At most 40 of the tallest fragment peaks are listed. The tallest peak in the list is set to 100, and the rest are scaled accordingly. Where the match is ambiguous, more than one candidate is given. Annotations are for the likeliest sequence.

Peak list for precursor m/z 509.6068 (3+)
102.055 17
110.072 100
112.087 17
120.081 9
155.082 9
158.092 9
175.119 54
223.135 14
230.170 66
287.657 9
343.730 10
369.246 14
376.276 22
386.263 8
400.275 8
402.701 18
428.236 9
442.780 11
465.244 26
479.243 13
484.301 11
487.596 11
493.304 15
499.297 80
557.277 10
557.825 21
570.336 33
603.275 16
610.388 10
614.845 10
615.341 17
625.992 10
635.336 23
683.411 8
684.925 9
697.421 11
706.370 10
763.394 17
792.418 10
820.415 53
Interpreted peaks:
| m/z | ion |
|---|---|
| 175.119 | y1 +R |
| 499.297 | y5 |
| 570.336 | y6 +A |
| 635.336 | b5 |
| 706.370 | b6 +A |
| 763.394 | b7 +G |
| 820.415 | b8 +G |
| 479.243 | b9 2+ +H |
| 158.092 | y1-NH3 |
| 792.418 | a8 |
| 155.082 | internal-PG |
| 110.072 | H immonium |
| 112.087 | R-NH3 immonium |
| 120.081 | F immonium |
| 230.170 | whole tag |
Likeliest peptide: [TMT6plex]-GSFGGAGGHAPGVAR - almost certain, 99%
PTMs: a TMT 6/10/11-plex tag on the N-terminus; Theoretical neutral mass: 1525.7953 Da; Mass error: +2.2 ppm; Intensity explained: 61%; Observed mass: 1525.799 Da; Residues the ladder does not order: G1-G5, P11-A14

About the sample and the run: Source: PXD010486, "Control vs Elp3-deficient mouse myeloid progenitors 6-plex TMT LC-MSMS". The material is from Mus musculus. The sample: material: bone marrow myeloid progenitor cells (Lineage- Sca1- Kit+); genotypes mixed: control (Elp3 floxed) and Elp3-deficient (Elp3 floxed vav-iCre), 3 each. Proteolysis was carried out with trypsin. The experiment used Q Exactive as its mass spectrometer.